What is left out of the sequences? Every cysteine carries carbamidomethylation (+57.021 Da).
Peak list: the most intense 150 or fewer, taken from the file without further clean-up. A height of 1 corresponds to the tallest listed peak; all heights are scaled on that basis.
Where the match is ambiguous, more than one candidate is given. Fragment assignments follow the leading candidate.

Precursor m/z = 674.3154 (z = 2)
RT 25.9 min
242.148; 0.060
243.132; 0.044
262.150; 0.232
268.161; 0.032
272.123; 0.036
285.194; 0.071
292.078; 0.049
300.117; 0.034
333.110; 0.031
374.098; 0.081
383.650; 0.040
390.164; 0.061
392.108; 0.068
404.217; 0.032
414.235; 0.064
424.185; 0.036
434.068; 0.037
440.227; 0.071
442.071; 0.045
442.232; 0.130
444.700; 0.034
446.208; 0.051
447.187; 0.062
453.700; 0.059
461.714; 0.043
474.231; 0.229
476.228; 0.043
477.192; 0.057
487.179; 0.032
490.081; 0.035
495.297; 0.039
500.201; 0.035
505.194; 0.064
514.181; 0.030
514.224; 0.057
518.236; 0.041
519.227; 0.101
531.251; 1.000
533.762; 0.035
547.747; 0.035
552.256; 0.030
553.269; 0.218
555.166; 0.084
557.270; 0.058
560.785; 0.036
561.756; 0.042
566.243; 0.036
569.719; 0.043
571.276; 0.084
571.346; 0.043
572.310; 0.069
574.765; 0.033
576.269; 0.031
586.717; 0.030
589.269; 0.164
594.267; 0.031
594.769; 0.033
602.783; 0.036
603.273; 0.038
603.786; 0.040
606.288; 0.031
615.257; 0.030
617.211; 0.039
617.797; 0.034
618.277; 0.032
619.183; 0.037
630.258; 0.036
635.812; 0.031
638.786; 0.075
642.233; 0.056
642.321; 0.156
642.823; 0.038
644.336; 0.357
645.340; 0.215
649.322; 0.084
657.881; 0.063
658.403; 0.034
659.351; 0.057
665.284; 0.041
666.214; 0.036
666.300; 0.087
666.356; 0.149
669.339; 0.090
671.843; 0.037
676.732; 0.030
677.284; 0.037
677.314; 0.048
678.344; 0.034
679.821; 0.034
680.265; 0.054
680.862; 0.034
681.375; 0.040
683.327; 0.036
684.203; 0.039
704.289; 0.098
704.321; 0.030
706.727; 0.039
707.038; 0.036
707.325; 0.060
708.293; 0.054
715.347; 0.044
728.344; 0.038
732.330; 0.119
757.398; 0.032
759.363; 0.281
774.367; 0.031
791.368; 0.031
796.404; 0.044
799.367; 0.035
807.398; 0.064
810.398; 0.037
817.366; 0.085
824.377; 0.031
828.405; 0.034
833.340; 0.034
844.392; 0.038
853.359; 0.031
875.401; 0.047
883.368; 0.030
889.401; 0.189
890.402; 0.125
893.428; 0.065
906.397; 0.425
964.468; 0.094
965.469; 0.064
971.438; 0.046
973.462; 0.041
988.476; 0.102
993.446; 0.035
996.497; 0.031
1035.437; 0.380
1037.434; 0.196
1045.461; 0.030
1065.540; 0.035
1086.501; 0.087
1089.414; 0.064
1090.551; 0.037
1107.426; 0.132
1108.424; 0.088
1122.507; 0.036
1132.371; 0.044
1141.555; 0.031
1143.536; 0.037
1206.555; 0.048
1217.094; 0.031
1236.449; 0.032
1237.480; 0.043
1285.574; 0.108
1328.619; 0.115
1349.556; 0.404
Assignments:
- int AGL, 242.148
- y2+, 262.150
- int PDS, 300.117
- int EM(ox)D-H2O, 374.098
- int EM(ox)D, 392.108
- a5+, 414.235
- b5+, 442.232
- y8-H2O++, 444.700
- int GLEM(ox), 447.187
- y8++, 453.700
- y4+, 474.231
- int LEM(ox)D, 505.194
- y5-NH3+, 514.224
- y5+, 531.251
- y10-NH3++, 566.243
- y11-CH4SO++, 571.276
- y10++, 574.765
- b6+, 589.269
- y11-H2O++, 594.267
- y11-NH3++, 594.769
- y11++, 603.273
- y12++, 638.786
- y6+, 644.336
- y6+ isotope, 645.340
- b7+, 704.289
- y7+, 759.363
- b8-H2O+, 799.367
- b9-CH4SO+, 810.398
- b8+, 817.366
- y8+, 906.397
- b10+, 971.438
- y9+, 1035.437
Candidate: AAGLEM(ox)DIGPDSR
Probability correct: 0.99
Chemical formula: C54H90N16O22S
Monoisotopic mass: 1346.6136 Da
Mass error: +1.9 ppm
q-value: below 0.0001
Species: Caulobacter vibrioides
Observed mass: 1346.616 Da
Residues whose order the peaks leave open: S12-R13

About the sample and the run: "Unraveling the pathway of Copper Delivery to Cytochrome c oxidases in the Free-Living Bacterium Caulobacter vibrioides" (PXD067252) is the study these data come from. The sample was sourced from Caulobacter vibrioides NA1000. Sample conditions: strain: NA1000; material: whole cells. The protease here was trypsin. Instrument of acquisition: timsTOF Pro.